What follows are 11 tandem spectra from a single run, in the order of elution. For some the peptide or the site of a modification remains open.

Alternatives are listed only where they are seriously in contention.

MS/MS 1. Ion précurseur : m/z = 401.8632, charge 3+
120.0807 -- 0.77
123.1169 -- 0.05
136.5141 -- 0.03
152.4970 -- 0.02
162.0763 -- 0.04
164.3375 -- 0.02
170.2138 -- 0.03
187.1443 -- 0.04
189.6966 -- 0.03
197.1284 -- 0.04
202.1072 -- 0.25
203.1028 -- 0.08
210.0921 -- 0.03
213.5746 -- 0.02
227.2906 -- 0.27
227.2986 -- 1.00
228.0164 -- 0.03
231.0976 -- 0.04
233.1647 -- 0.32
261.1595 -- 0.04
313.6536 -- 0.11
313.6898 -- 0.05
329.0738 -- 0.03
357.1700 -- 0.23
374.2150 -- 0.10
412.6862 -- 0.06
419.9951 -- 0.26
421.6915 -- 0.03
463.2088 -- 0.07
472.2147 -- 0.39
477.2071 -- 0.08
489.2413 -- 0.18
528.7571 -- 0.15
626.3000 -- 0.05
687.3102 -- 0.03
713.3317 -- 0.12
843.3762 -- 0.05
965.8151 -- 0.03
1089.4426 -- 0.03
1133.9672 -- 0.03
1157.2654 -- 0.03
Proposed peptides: {"FLTESHDRQA": "high"}
Molecular formula: C51H78N16O18; Backbone bonds with an ion: 7 of 9; From protein: Serine protease HTRA1 (HTRA1, Q92743); Order taken from the database: R8-A10
Matched peaks: immonium F at 120.08 | int(TE-CO) at 203.10 | int(TE) at 231.10 | a2 at 233.16 | b2 at 261.16 | y5 2+ at 313.65 | y6 2+ at 357.17 | y3 at 374.22 | y7-H2O 2+ at 412.69 | y7 2+ at 421.69 | y8-H2O 2+ at 463.21 | y8 2+ at 472.21 | y4 at 489.24 | y9 2+ at 528.76 | y5 at 626.30 | y6 at 713.33

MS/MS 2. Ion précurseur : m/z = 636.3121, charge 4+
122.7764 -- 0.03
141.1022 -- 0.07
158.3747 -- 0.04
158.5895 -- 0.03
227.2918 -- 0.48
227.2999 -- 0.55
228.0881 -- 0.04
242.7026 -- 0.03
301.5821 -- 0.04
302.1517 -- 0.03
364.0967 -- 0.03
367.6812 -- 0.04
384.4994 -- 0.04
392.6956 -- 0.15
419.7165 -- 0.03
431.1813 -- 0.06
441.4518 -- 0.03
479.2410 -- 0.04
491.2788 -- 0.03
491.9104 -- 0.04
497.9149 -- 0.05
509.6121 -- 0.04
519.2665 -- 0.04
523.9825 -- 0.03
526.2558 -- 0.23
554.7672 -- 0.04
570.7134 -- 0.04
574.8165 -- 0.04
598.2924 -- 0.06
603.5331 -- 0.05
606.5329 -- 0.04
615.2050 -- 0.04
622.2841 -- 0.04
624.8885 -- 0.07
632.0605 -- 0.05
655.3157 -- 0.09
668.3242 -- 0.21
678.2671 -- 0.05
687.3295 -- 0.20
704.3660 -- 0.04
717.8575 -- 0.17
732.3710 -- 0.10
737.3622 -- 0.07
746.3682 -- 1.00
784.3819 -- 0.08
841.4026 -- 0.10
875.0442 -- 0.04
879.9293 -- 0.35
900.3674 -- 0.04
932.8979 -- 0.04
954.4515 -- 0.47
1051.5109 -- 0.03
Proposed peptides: {"GPRGETGPAGRP(ox)GEVGPP(ox)GPP(ox)GP(ox)AGEK": "very low"}
Matched peaks: b8-H2O 2+ at 367.68 | y8 2+ at 392.70 | b5-H2O at 479.24 | b16 3+ at 497.91 | y11 2+ at 526.26 | y12 2+ at 554.77 | b6 at 598.29 | precursor-NH3 4+ at 632.06 | b7 at 655.32 | b14 2+ at 668.32 | y7 at 687.33 | b15 2+ at 717.86 | b24 3+ at 737.36 | b16 2+ at 746.37 | y8 at 784.38 | y9 at 841.40 | b19 2+ at 879.93 | y10 at 954.45 | y11 at 1051.51

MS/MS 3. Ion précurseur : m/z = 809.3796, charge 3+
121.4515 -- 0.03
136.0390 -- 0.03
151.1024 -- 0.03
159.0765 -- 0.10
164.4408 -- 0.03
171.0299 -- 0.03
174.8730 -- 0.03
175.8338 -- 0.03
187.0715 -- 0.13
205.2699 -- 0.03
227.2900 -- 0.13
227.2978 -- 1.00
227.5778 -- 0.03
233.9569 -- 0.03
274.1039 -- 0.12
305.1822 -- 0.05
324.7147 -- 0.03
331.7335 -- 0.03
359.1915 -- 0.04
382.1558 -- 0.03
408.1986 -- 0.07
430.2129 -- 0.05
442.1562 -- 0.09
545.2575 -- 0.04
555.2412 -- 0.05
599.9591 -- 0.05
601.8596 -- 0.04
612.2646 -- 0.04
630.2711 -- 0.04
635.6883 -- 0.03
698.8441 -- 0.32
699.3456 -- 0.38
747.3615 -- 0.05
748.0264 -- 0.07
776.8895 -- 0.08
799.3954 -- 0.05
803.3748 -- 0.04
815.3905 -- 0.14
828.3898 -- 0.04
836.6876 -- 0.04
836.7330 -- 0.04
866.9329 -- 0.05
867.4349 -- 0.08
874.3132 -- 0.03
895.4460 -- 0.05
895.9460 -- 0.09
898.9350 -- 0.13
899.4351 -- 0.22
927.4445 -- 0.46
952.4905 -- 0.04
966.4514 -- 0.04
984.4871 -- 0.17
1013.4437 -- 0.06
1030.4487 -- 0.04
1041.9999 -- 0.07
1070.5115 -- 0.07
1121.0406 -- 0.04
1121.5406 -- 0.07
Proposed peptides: {"GETGDLGPM(ox)GVPGRDGVP(ox)GGPGETGK": "very low", "GETGDLGPM(ox)GVPGRDGVPGGP(ox)GETGK": "very low"}
Matched peaks, taking the likeliest candidate: a2 at 159.08 | b2 at 187.07 | int(TGD) at 274.10 | y3 at 305.18 | y9 2+ at 408.20 | b5-H2O at 442.16 | b6-H2O at 555.24 | b7-H2O at 612.26 | b7 at 630.27 | y15 2+ at 698.84 | y15 2+ M+1 at 699.35 | y24 3+ at 747.36 | y17 2+ at 776.89 | precursor-H2O 3+ at 803.37 | y9 at 815.39 | y19-CH4SO 2+ at 866.93 | y19-CH4SO 2+ M+1 at 867.43 | y20-CH4SO 2+ at 895.45 | y20-CH4SO 2+ M+1 at 895.95 | y19 2+ at 898.94 | y19 2+ M+1 at 899.44 | y20 2+ at 927.44 | b11-CH4SO at 966.45 | b11 at 1030.45

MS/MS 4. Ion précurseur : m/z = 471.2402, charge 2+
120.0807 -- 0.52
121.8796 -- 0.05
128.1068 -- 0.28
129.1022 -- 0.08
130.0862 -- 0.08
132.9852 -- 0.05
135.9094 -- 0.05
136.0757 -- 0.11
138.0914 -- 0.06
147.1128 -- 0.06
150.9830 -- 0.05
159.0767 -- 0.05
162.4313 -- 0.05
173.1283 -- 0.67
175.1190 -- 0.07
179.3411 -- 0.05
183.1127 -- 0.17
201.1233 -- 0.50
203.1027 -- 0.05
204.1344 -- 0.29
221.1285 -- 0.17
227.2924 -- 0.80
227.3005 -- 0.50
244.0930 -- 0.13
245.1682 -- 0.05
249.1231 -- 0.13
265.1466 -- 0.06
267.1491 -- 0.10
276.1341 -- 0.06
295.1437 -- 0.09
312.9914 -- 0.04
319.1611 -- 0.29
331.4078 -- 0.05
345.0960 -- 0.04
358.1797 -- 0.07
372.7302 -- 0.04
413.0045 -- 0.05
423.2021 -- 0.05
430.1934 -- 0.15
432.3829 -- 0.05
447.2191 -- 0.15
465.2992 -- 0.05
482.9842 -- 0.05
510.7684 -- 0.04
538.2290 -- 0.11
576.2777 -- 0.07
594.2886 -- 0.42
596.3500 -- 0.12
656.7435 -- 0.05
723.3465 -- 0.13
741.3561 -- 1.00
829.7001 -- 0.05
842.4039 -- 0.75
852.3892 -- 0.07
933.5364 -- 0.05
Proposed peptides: {"VTFFQN(deam)GK": "high"}
Molecular formula: C44H64N10O13; Backbone bonds with an ion: 7 of 7; Order taken from the database: none
Matched peaks: immonium F at 120.08 | y1-H2O at 129.10 | y1-NH3 at 130.09 | y1 at 147.11 | a2 at 173.13 | b2-H2O at 183.11 | b2 at 201.12 | y2 at 204.13 | int(TF-CO) at 221.13 | int(QN(deam)) at 244.09 | int(TF) at 249.12 | int(FF-CO) at 267.15 | int(FQ) at 276.13 | int(FF) at 295.14 | y3 at 319.16 | int(FFQ) at 423.20 | y4-NH3 at 430.19 | y4 at 447.22 | int(FFQN(deam)) at 538.23 | y5 at 594.29 | y6 at 741.36 | y7 at 842.40

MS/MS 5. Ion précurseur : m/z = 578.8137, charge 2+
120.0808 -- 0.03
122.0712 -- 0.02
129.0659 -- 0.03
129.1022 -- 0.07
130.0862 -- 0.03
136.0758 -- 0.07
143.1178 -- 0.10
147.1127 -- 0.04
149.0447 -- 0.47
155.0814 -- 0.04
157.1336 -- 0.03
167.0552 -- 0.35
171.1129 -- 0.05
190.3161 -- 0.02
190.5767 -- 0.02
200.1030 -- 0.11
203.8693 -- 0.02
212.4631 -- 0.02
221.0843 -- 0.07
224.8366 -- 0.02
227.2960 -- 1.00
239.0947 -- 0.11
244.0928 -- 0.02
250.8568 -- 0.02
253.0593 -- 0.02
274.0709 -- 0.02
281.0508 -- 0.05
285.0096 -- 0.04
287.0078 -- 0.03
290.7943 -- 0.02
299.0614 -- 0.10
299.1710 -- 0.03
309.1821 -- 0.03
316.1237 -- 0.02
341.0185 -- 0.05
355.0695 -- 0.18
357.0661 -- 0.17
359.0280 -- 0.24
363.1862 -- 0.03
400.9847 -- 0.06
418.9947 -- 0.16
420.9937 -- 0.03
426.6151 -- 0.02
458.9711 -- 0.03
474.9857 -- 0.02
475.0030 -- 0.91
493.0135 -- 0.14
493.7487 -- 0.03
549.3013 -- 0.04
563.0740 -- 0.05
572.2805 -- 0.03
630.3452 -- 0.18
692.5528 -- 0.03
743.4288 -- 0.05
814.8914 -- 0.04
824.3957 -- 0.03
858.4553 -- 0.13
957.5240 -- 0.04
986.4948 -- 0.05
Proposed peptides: {"GAAVDLPAVSEK": "fairly high"}
Molecular formula: C50H85N13O18; Backbone bonds with an ion: 7 of 11; From protein: Pyruvate kinase PKM (PKM, P14618); Order taken from the database: G1-A2, P7-V9, S10-E11
Matched peaks: b2 at 129.07 | y1-H2O at 129.10 | y1-NH3 at 130.09 | y1 at 147.11 | b3 at 200.10 | b4 at 299.17 | y3 at 363.19 | y6 at 630.35 | y7 at 743.43 | y8 at 858.46 | y9 at 957.52

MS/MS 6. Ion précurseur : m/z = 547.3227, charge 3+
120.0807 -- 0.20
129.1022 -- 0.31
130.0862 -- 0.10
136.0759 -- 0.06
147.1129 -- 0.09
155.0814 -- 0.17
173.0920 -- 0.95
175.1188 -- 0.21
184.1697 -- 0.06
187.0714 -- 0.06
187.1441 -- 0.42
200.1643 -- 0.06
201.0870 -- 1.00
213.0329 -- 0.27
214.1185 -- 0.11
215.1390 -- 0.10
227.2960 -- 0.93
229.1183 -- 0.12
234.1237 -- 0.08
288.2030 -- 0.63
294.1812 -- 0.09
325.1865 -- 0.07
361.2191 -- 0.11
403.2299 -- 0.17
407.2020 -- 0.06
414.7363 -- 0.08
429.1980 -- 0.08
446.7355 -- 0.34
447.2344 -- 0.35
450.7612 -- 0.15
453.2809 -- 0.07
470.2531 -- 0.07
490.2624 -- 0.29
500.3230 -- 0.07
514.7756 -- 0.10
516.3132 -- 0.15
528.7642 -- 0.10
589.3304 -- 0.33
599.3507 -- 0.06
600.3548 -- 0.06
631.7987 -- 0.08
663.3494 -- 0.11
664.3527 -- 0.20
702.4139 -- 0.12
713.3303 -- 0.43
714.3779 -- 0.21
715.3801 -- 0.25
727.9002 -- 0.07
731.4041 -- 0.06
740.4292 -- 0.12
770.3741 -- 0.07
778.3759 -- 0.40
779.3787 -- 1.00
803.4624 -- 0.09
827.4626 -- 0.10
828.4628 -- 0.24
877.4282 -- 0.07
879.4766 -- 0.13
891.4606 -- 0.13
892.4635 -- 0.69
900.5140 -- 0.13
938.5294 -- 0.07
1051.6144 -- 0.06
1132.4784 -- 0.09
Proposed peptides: {"KVLDARGSN(deam)SLPLLR": "very low", "KVLDARGSNSLPLLR selected as M+1": "very low", "QSVLQKKPKAEDLR": "very low"}
Matched peaks, taking the likeliest candidate: y1 at 175.12 | y2 at 288.20 | y8 2+ at 450.76 | y8 at 900.51

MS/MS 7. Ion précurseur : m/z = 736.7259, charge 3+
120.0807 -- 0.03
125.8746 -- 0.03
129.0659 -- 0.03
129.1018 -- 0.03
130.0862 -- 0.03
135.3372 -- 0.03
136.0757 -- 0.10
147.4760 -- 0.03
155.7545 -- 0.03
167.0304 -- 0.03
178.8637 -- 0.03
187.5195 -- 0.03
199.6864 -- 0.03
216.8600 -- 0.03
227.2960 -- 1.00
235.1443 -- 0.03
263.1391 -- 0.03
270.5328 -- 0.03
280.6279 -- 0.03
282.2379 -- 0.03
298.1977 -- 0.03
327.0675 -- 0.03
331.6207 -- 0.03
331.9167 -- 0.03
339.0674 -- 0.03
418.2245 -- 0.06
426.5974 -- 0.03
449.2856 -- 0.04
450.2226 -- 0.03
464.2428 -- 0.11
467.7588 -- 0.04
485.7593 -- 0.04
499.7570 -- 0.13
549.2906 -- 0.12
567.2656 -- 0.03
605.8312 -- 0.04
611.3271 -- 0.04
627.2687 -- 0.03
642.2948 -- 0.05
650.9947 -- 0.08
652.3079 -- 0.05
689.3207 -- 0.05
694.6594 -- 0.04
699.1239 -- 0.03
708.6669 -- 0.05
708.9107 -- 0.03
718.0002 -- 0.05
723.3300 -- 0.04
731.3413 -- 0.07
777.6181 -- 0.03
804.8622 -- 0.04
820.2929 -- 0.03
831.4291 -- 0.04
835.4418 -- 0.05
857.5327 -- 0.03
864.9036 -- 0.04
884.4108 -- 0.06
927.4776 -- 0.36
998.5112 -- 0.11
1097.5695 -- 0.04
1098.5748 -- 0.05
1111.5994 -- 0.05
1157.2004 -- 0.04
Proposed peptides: unidentified

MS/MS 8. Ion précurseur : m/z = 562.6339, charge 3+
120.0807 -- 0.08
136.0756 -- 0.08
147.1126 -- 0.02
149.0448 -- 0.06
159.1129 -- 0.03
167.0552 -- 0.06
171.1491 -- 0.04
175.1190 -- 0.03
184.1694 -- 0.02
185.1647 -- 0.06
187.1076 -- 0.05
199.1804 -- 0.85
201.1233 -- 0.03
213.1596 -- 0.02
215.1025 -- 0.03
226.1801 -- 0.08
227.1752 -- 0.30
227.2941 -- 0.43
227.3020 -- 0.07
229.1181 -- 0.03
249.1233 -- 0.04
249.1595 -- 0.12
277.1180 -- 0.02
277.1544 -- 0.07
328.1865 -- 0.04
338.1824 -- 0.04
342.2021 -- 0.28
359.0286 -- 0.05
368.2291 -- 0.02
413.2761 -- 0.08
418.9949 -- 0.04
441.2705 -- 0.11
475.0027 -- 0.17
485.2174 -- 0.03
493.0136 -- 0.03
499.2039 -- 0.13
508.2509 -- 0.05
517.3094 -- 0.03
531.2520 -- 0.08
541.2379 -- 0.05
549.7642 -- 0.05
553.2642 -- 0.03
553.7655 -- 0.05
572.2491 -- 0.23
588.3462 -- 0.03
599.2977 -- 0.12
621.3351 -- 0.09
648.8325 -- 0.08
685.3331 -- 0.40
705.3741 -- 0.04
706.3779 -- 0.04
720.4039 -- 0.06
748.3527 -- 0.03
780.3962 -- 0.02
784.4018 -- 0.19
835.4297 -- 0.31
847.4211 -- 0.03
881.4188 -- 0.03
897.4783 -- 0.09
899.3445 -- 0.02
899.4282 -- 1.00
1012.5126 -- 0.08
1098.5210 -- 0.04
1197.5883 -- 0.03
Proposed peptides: {"YLIVVT(-h2o)DGHPLEGYK": "very low"}
Matched peaks: immonium Y at 136.08 | y1 at 147.11 | a2 at 249.16 | b2 at 277.15 | y9 2+ at 508.25 | y10 2+ at 549.76 | y11 2+ at 599.30 | y12 2+ at 648.83 | y13 2+ at 705.37 | y6 at 706.38 | y10 at 1098.52 | y11 at 1197.59

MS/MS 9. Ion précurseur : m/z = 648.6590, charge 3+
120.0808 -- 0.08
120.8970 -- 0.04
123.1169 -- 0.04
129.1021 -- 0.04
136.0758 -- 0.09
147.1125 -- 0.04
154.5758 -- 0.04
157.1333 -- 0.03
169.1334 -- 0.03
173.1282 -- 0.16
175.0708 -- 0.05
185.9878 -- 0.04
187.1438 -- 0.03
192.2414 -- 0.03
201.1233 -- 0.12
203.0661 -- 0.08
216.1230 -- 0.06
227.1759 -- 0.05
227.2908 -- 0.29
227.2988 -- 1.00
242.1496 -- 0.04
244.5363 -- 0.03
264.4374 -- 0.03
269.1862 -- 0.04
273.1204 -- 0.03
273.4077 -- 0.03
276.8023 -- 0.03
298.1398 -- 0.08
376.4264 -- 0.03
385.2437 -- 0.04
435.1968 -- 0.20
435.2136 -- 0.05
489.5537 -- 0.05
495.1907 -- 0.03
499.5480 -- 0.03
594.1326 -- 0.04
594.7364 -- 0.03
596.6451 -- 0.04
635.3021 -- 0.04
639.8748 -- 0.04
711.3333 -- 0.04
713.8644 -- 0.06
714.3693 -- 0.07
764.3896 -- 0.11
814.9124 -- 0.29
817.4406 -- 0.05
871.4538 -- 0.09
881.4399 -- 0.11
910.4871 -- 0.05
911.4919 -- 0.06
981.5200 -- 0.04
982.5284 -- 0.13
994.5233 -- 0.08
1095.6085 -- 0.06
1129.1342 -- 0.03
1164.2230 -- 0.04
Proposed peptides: {"DSITTW(kyn)EILAVSM(ox)SDKK": "fairly high"}
Molecular formula: C83H138N20O31S; Backbone bonds with an ion: 8 of 16; From protein: Complement C3 (C3, P01024); Order taken from the database: D1-S2, W6-I8, A10-V11, S12-K16
Matched peaks: y1-H2O at 129.10 | y1 at 147.11 | a2 at 175.07 | b2 at 203.07 | b3-H2O at 298.14 | y6 at 711.33 | y12 2+ at 713.86 | y12 2+ M+1 at 714.37 | y13 2+ at 764.39 | y14 2+ at 814.91 | y8-CH4SO at 817.44 | y15 2+ at 871.45 | y8 at 881.44 | y9 at 994.52

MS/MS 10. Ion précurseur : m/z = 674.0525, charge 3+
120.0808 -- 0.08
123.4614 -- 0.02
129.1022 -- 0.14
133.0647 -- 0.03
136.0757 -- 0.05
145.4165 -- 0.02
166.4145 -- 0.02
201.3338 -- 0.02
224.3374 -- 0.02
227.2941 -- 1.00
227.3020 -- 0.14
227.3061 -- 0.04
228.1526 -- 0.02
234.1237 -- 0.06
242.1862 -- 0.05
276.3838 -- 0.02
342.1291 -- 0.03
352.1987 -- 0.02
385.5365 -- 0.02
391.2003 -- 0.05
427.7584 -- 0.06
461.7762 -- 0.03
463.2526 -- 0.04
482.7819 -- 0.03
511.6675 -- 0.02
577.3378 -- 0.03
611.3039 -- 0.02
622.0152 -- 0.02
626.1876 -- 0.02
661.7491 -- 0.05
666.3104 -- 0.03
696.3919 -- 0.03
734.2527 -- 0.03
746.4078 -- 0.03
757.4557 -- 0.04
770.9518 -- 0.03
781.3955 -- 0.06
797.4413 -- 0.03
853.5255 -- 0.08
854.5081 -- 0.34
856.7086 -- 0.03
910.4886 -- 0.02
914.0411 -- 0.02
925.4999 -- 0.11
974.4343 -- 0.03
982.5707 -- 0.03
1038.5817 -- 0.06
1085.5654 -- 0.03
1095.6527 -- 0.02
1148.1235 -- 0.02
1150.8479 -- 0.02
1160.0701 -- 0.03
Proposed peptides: {"LKPEDITQIQPQ(deam)QLVLR": "low", "LKPEDITQIQPQQ(deam)LVLR": "low"}
From protein: Integrin beta-1 (ITGB1, P05556)
Matched peaks, taking the likeliest candidate: b2 at 242.19 | int(PED) at 342.13 | y7 2+ at 427.76 | b8 2+ at 463.25 | b6 at 696.39 | y6 at 757.46 | b7 at 797.44 | y7 at 854.51 | b8 at 925.50 | y8 at 982.57 | b9 at 1038.58 | y9 at 1095.65

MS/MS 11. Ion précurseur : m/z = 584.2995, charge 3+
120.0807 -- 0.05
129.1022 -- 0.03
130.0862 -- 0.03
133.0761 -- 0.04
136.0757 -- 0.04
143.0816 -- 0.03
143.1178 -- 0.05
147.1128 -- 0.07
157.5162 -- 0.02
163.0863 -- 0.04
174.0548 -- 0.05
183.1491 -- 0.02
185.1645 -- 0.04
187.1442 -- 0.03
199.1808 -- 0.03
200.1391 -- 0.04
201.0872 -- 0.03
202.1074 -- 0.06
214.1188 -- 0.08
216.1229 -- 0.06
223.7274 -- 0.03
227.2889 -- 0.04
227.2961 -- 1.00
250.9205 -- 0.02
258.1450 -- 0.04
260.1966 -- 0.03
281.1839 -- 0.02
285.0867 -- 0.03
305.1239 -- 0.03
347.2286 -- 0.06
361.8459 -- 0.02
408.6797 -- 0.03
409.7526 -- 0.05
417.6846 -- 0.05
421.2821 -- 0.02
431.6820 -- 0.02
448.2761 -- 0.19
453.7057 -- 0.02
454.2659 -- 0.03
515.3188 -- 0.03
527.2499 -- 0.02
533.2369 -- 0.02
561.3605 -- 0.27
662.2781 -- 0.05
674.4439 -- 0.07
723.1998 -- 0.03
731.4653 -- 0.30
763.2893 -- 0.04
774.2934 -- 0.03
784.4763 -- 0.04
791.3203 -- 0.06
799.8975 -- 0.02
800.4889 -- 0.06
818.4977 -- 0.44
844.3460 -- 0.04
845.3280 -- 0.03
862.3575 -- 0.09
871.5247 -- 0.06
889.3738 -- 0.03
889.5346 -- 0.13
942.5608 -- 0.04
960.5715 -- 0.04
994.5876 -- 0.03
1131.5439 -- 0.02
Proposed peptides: {"VNW(kyn)EEEAASGLLTSLK": "fairly high"}
Molecular formula: C76H123N19O28; Backbone bonds with an ion: 13 of 15; From protein: Apolipoprotein B-100 (APOB, P04114); Order taken from the database: V1-N2, W3-E4
Matched peaks: y1-H2O at 129.10 | y1-NH3 at 130.09 | int(AA) at 143.08 | y1 at 147.11 | int(EA) at 201.09 | b2 at 214.12 | int(SGL) at 258.15 | y2 at 260.20 | y5 2+ at 281.18 | int(NW(kyn)) at 305.12 | y3 at 347.23 | y8 2+ at 409.75 | y4 at 448.28 | b4 at 533.24 | y5 at 561.36 | b5 at 662.28 | y6 at 674.44 | y7 at 731.47 | b6-NH3 at 774.29 | b6 at 791.32 | y8-H2O at 800.49 | y8 at 818.50 | b7-H2O at 844.35 | b7-NH3 at 845.33 | b7 at 862.36 | y9-H2O at 871.52 | y9 at 889.53 | y10-H2O at 942.56 | y10 at 960.57

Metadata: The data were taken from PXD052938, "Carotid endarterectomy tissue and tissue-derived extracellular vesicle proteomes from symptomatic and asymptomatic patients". The specimen is from Homo sapiens. Carotid endarterectomy specimens from symptomatic and asymptomatic patients were dissected into the maximally diseased plaque zone and adjacent marginal zones. Extracellular vesicles were isolated from each region and profiled by label-free proteomics alongside a subset of intact tissues. The aim is to see how the plaque vesicle proteome differs by symptom status and tissue region. Tissue was pulverised and extracted in RIPA buffer. EVs were isolated by collagenase digestion, size exclusion chromatography and density gradient ultracentrifugation. Digestion used the PreOmics iST kit (Lys-C/trypsin). Label-free LC-MS/MS was run on an Orbitrap Exploris 480. The peptides come from proteins digested with trypsin. For these measurements the instrument was Orbitrap Exploris 480 and fragmentation was done by HCD.